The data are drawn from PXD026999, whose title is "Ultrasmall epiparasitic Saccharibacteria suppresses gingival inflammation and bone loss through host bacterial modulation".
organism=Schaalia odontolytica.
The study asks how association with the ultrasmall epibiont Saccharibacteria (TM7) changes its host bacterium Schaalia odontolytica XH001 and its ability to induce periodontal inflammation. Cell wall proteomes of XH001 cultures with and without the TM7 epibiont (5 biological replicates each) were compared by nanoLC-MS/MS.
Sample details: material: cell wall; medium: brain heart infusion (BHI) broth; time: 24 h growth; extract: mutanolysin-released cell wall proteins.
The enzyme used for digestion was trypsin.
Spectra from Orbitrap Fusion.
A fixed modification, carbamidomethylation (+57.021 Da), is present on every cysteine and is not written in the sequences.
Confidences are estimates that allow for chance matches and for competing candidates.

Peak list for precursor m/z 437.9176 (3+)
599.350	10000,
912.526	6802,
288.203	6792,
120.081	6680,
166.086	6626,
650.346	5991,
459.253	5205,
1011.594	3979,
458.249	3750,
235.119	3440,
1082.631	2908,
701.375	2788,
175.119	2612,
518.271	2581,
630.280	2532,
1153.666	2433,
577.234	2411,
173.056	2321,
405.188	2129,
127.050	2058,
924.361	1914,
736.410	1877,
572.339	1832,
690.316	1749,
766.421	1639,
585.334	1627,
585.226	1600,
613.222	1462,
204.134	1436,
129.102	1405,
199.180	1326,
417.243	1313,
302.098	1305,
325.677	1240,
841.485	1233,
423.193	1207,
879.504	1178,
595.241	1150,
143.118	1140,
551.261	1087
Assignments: y2 +GK 204.134 | y8 841.485 | y9 +A 912.526 | y10 +V 1011.594 | y11 +A 1082.631 | y12 +A 1153.666 | y1-H2O 129.102
Suggested sequence: GTAAVAARPELAGK
Certainty: fairly confident, 90%
Close rivals: none
Precursor mass error: +0.2 ppm | Backbone bonds with an ion: 6 of 13 | Cleavage: one end was not made by the enzyme